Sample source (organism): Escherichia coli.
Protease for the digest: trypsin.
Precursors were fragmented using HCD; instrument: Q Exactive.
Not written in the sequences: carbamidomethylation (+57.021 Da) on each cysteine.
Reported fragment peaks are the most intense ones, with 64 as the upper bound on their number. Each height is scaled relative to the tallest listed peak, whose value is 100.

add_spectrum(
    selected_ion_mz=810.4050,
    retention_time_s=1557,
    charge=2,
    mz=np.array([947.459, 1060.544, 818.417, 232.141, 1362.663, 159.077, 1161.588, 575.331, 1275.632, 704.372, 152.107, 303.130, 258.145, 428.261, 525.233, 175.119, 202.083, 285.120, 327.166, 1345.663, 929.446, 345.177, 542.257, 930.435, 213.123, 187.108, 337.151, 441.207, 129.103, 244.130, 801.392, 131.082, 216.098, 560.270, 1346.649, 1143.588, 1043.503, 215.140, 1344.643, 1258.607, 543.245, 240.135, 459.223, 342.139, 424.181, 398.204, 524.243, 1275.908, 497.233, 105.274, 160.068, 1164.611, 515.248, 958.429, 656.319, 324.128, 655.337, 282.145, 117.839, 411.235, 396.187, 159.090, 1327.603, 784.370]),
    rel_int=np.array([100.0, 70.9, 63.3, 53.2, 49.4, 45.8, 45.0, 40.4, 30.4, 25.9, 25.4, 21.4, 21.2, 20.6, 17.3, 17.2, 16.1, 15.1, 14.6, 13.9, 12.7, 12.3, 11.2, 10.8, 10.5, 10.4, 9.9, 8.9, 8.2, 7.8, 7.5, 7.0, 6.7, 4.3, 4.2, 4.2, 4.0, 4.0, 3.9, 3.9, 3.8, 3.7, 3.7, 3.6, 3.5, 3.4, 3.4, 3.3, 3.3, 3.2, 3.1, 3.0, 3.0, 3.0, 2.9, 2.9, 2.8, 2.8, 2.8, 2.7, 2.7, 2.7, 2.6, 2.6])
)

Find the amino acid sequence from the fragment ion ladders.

The precursor m/z of 810.4050 at charge 2+ translates to a neutral mass of 1618.795 Da.

Beginning at water plus a proton (19.018), read the y ions from the C-terminus:
y1 175.119: +156.101 = R
y2 232.141: +57.022 = G
y ion 428.261: +196.120 = a gap that fits P + V (order open)
y ion 575.331: +147.070 = F
y ion 704.372: +129.041 = E
y ion 818.417: +114.045 = N
y ion 947.459: +129.042 = E
y ion 1060.544: +113.085 = L/I
y ion 1161.588: +101.044 = T
y ion 1275.632: +114.044 = N
y ion 1362.663: +87.031 = S
Between the last y ion and the whole peptide (MH+): 257.14 = a gap that fits E + K, or R + T (order open)

b ions: N-terminus first, starting mass one proton (1.007):
b2 159.077: +158.070 = a gap that fits A + S, or G + T (order open)
b3 258.145: +99.068 = V
b4 345.177: +87.032 = S
b5 459.223: +114.046 = N
b6 560.270: +101.047 = T

Putting the steps together: [gap 158.070]VSNTLENEF[gap 196.120]GR. This is not a full sequence. Leu and Ile weigh the same, so both are written L.

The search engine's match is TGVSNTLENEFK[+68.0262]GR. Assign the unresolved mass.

The gap of 158.070 is TG, calculated 158.069.
The gap of 196.120 is K[+68.0262], calculated 196.121.
Calculated mass 1618.795 Da; observed 1618.795 Da.

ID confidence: almost certain, 99%
Assigned peaks: a2+ 131.082, b2+ 159.077, y1+ 175.119, int(VS) 187.108, int(SN) 202.083, int(TL) 215.140, int(NT) 216.098, y2+ 232.141, b3-H2O+ 240.135, int(GVS) 244.130, b3+ 258.145, int(SNT-H2O) 285.120, int(SNT) 303.130, b4-H2O+ 327.166, b4+ 345.177, y3-NH3+ 411.235, y3+ 428.261, b5-H2O+ 441.207, b5+ 459.223, b6-H2O+ 542.257, b6-NH3+ 543.245, b6+ 560.270, y4+ 575.331, b7-H2O+ 655.337, b7-NH3+ 656.319, y5+ 704.372, y6+ 818.417, y7-H2O+ 929.446, y7-NH3+ 930.435, y7+ 947.459, y8+ 1060.544, y9-H2O+ 1143.588, y9+ 1161.588, y10-NH3+ 1258.607, y10+ 1275.632, y11-H2O+ 1344.643, y11+ 1362.663